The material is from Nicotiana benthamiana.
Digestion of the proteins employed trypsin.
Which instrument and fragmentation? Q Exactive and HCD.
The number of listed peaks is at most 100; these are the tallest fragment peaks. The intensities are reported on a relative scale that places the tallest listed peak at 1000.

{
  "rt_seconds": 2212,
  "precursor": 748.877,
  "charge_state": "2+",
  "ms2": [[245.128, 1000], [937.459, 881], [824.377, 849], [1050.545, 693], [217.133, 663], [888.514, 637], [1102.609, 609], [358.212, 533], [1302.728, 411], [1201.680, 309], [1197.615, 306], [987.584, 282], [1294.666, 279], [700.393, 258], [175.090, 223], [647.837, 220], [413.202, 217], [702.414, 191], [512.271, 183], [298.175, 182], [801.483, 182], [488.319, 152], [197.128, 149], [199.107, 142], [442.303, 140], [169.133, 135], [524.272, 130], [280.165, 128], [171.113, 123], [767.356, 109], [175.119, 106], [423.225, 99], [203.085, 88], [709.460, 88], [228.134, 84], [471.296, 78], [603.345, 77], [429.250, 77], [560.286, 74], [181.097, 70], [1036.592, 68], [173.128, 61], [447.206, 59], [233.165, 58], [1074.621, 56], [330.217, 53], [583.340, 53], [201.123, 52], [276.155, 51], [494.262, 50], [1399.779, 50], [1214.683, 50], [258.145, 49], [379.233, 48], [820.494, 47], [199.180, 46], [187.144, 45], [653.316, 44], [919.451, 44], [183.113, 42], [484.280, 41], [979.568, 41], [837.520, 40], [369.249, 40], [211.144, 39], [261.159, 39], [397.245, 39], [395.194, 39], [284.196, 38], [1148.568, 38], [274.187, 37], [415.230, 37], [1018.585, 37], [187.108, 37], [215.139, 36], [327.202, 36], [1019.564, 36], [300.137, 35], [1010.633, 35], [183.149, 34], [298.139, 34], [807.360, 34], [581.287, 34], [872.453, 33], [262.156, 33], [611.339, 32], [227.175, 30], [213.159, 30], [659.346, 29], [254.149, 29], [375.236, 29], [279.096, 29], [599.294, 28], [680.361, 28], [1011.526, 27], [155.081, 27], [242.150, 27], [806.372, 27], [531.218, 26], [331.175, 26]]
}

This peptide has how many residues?
13 amino acid residues.

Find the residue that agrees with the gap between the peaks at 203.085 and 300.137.
It works out to 97.052, which fits proline (P) (residue mass 97.053).

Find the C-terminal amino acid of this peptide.
Lysine, symbol K.

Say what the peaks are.
276.155 [y2], 423.225 [y3], 524.272 [y4], 653.316 [y5], 767.356 [y6], 824.377 [y7], 937.459 [y8], 1050.545 [y9], 1197.615 [y10], 1294.666 [y11], 647.837 [y11++], 203.085 [b2], 300.137 [b3], 447.206 [b4], 560.286 [b5], 258.145 [y2-H2O], 806.372 [y7-H2O], 919.451 [y8-H2O], 175.090 [a2], 284.196 [internal IIG], 358.212 [internal PFI], 471.296 [internal PFII]

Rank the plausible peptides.
AMPFIIGNETFEK - 99%

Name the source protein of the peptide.
Protein NRT1/ PTR FAMILY 2.11-like (LOC104245320, A0A1U7YIY3, Nicotiana sylvestris), residues 36 to 48 (shared; other genes: 7).

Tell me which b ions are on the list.
b2, b3, b4 and b5.

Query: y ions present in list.
y2, y3, y4, y5, y6, y7, y8, y9, y10 and y11.